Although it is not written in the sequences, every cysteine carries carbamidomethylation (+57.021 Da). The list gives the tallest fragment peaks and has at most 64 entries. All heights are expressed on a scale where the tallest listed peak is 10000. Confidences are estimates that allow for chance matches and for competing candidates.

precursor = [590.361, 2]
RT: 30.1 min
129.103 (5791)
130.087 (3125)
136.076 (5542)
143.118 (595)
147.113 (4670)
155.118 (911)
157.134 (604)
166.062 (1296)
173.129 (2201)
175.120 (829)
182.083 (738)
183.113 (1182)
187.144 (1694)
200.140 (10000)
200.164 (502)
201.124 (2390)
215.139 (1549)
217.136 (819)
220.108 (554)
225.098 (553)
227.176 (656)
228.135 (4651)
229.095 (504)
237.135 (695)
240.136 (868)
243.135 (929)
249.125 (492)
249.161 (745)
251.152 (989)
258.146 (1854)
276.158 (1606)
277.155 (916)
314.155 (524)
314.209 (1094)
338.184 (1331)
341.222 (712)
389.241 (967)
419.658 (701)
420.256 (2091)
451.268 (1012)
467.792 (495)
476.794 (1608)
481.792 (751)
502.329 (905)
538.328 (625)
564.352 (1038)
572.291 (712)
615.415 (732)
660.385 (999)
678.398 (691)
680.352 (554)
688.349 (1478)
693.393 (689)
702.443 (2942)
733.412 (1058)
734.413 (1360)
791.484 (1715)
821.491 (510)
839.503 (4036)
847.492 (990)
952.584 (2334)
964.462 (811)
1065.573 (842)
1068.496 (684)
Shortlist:
* NIIHSILLEK (0.99)
Chemical formula: C54H94N14O15
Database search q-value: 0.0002
Observed mass: 1178.707 Da
Fragment ions:
y1	147.113
y2	276.158
y3	389.241
y4	502.329
y5	615.415
y6	702.443
y7	839.503
y7 2+	420.256
y8	952.584
y8 2+	476.794
b2	228.135
b3	341.222
b6	678.398
b7	791.484
y1-H2O	129.103
y1-NH3	130.087
y2-H2O	258.146
y7-H2O	821.491
y8-H2O 2+	467.792
b6-H2O	660.385
a2	200.140
int(SI-CO)	173.129
int(SI-H2O)	183.113
int(SI)	201.124
int(LE-CO)	215.139
int(HS)	225.098
int(II)	227.176
int(LE)	243.135
int(IH)	251.152
int(SIL)	314.209
int(IHS)	338.184
int(IIHS)	451.268

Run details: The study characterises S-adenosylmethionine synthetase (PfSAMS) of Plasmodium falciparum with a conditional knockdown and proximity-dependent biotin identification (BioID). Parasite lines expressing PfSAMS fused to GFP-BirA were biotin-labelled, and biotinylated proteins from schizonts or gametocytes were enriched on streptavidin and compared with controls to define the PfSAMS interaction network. Recorded for this sample: organism: Plasmodium falciparum; strain: NF54; extract: streptavidin pull-down of biotinylated proteins; method: nanoLC-MS/MS Orbitrap Exploris 480 DDA positive mode. Digestion was done with trypsin. Peptide fragmentation: HCD.